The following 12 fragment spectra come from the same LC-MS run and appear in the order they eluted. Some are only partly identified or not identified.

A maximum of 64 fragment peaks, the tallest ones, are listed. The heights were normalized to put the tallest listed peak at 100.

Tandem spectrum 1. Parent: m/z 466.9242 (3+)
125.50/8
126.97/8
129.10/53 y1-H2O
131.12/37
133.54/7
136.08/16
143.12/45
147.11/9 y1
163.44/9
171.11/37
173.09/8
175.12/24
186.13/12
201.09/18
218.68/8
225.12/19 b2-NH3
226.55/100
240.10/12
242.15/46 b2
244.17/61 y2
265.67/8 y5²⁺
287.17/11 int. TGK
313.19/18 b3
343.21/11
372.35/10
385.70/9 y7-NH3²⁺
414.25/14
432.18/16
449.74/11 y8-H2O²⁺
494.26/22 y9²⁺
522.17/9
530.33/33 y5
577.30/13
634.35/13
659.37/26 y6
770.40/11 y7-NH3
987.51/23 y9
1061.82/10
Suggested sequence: LQAVAEQETGKPK
Probability correct: 0.99
Theoretical neutral mass: 1397.7514 Da | Error: -0.5 ppm | Source protein: UDP-N-acetylglucosamine diphosphorylase (FOMPIDRAFT_1150677, S8DVN1) | Position in protein: 145-157 | Neutral mass: 1397.751 Da

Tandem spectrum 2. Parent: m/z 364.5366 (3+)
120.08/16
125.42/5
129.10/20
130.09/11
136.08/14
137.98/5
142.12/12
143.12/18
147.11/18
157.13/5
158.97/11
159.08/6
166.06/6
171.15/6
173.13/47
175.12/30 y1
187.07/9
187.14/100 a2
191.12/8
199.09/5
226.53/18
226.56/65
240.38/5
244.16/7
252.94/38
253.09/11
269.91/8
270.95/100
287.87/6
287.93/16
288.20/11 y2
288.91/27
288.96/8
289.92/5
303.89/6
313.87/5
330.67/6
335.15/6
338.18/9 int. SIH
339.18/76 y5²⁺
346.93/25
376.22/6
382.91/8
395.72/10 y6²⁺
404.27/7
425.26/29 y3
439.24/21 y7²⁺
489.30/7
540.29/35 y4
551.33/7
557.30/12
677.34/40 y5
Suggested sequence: TISIHDHLR
Probability correct: 0.99
Theoretical neutral mass: 1090.5883 Da | Error: -0.3 ppm | Neutral mass: 1090.588 Da

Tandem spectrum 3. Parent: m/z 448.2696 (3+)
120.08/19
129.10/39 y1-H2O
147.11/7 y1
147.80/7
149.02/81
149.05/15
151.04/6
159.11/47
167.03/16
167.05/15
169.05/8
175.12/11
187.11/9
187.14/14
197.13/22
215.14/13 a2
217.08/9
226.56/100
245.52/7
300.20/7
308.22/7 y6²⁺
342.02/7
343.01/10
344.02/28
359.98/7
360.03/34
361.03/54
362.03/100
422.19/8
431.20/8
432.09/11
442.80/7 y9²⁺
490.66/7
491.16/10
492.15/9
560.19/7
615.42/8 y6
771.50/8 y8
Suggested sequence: EIDTLGVAGIVKK
Probability correct: 0.90
Theoretical neutral mass: 1341.7868 Da | Error: +0.2 ppm | Source protein: agmatinase (FOMPIDRAFT_1037517, S8DZT5) | Position in protein: 293-305 | Neutral mass: 1341.787 Da

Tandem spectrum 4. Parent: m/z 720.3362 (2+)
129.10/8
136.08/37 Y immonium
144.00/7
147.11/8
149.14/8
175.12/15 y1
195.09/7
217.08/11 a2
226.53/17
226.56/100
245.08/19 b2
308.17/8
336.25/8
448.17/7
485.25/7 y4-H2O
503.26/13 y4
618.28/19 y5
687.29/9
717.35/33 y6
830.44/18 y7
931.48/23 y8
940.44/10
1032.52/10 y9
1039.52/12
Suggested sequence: DEYTTLVDVNDR
Probability correct: 0.99
Theoretical neutral mass: 1438.6576 Da | Error: +0.2 ppm | Source protein: Uricase (FOMPIDRAFT_1026455, S8EVI9) | Position in protein: 179-190 | Neutral mass: 1438.658 Da

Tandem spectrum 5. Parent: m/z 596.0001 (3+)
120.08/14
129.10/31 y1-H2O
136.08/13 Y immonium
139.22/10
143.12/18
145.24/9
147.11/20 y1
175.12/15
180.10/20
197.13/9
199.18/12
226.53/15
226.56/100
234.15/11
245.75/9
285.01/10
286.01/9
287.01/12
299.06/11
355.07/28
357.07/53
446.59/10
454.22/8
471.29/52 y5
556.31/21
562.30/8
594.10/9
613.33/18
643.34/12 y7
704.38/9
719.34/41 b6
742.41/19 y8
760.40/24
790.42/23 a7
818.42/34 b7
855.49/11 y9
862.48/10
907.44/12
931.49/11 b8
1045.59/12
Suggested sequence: YRGDINVLLVGDPGVAK
Probability correct: 0.90
Theoretical neutral mass: 1784.9785 Da | Error: -0.0 ppm | Source protein: DNA replication licensing factor MCM4 (FOMPIDRAFT_141428, S8F3R6) | Position in protein: 549-565 | Neutral mass: 1784.978 Da

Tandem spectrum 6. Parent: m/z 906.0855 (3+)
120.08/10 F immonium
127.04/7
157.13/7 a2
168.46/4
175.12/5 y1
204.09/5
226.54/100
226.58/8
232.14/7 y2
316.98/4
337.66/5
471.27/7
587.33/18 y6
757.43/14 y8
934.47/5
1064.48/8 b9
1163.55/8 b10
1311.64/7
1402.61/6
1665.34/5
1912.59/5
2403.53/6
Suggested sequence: ALADYRENMVFSDNDM[Oxidation]AGIGNIAGR
Probability correct: 0.90
Theoretical neutral mass: 2715.2381 Da | Error: -1.3 ppm | Source protein: Phosphoglycerate mutase-like protein (FOMPIDRAFT_1133438, S8DQI7) | Position in protein: 221-245 | Neutral mass: 2715.235 Da

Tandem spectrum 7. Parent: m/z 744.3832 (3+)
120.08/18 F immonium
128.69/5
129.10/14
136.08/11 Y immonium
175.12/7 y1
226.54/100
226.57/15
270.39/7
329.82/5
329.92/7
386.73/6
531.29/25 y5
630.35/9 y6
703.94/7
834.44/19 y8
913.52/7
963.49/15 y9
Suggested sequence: EKFAGGLYTTTVEGFVPTTGR
Probability correct: 0.90
Theoretical neutral mass: 2230.1270 Da | Error: +0.3 ppm | Neutral mass: 2230.128 Da

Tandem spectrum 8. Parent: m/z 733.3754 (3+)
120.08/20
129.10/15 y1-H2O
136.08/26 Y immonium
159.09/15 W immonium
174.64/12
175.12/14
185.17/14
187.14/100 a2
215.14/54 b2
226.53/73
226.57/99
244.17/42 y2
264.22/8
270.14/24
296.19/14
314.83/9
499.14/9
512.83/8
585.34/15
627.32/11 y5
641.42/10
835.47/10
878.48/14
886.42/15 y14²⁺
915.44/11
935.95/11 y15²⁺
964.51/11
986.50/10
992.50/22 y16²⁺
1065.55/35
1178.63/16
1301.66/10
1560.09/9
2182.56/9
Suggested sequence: TIIVWTLTRDEDQYGYPK
Probability correct: 0.90
Theoretical neutral mass: 2197.1055 Da | Error: -0.5 ppm | Source protein: Uncharacterized protein (FOMPIDRAFT_1045684, S8FV45) | Position in protein: 38-55 | Neutral mass: 2197.104 Da

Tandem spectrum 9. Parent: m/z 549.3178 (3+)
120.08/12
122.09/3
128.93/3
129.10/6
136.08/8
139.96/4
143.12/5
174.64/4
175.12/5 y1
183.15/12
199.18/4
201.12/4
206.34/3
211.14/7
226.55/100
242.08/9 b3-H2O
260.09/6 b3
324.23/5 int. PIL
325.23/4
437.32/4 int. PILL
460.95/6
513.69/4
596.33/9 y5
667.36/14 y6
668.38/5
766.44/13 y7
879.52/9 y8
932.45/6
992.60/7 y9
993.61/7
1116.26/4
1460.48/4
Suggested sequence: GSDLAPILLVAGLHNR
Probability correct: 0.90
Theoretical neutral mass: 1644.9311 Da | Error: +0.3 ppm | Source protein: Uncharacterized protein (FOMPIDRAFT_100664, S8F3K6) | Position in protein: 1681-1696 | Neutral mass: 1644.932 Da

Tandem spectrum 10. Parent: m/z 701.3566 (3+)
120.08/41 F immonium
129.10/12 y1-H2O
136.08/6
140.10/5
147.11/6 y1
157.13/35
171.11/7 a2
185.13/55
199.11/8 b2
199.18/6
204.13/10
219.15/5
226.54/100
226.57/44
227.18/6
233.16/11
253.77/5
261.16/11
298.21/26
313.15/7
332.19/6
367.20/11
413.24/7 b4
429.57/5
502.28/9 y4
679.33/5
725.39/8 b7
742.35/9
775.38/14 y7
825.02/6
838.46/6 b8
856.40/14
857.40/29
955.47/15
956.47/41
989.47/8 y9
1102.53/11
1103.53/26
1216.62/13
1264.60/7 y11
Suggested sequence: TPLTPSQIFQDVSADHAFK
Probability correct: 0.90
Theoretical neutral mass: 2101.0480 Da | Error: -0.0 ppm | Source protein: Autophagy-related protein 3 (FOMPIDRAFT_1021827, S8EHH8) | Position in protein: 239-257 | Neutral mass: 2101.048 Da

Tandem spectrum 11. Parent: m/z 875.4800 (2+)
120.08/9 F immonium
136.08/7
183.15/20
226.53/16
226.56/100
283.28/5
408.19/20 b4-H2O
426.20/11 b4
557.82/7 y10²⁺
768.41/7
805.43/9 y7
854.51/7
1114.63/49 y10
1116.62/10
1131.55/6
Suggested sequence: [Gln->pyro-Glu]-QLNSPIPLVSFHSISK
Probability correct: 0.60
Neutral mass: 1748.945 Da

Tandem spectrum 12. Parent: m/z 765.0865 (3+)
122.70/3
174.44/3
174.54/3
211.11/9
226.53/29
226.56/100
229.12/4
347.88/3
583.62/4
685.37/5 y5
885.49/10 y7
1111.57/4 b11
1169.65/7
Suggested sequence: IGGAVLDQIDELALSLSFLYR
Probability correct: 0.60
Neutral mass: 2292.238 Da

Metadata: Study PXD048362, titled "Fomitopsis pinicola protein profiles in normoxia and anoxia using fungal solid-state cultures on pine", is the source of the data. Sample from Fomitopsis pinicola. Cleaved with trypsin. Which instrument? Orbitrap Exploris 480.